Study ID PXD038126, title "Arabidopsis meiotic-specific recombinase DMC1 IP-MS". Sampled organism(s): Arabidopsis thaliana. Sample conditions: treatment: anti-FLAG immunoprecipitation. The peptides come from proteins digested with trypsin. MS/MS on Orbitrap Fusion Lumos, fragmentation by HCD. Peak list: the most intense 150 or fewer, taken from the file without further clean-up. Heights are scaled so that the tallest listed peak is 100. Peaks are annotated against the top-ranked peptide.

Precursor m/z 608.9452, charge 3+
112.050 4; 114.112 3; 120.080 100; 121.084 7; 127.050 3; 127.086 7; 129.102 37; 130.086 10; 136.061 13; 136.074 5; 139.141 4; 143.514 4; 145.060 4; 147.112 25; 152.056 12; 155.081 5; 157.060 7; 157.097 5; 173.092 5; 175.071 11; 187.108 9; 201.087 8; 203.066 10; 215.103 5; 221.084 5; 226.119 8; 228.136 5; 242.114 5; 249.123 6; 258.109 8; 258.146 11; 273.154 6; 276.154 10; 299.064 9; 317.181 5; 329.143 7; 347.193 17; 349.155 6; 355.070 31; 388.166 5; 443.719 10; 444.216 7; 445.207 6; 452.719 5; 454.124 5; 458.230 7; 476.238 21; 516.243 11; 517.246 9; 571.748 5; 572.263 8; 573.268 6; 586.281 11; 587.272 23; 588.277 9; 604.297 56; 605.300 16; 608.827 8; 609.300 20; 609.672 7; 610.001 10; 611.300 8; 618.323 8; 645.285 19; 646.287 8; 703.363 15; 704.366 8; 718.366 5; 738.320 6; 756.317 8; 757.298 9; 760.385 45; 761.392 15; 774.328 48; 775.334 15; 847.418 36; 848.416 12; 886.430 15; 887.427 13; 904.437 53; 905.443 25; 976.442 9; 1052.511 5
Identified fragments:
y1 147.112
y2 276.154
y3 347.193
y4 476.238
y5 604.297
y6 703.363
y7 760.385
y8 847.418
y9 904.437
y9²⁺ 452.719
b2 203.066
b4 445.207
b5 516.243
b6 645.285
b7 774.328
y1-H2O 129.102
y1-NH3 130.086
y2-H2O 258.146
y4-H2O 458.230
y5-H2O 586.281
y5-NH3 587.272
y9-H2O 886.430
y9-H2O²⁺ 443.719
b7-H2O 756.317
b7-NH3 757.298
a2 175.071
int GS-H2O 127.050
int GS 145.060
int GV 157.097
int AE-CO 173.092
int AE 201.087
int VQ 228.136
int QE 258.109
immonium F 120.080
immonium F M+1 121.084
y5-NH3 M+1 588.277
y5 M+1 605.300
b6 M+1 646.287
y6 M+1 704.366
y7 M+1 761.392
b7 M+1 775.334
y8 M+1 848.416
y9-H2O M+1 887.427
y9 M+1 905.443
Ranked matches:
1. SDNKAEEFGSGVQEAEK (almost certain, 99%)
Mods: none; Chemical formula: C75H117N21O32; Precursor mass error: -2.0 ppm; Matched intensity: 73%; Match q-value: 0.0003; Measured neutral mass: 1823.814 Da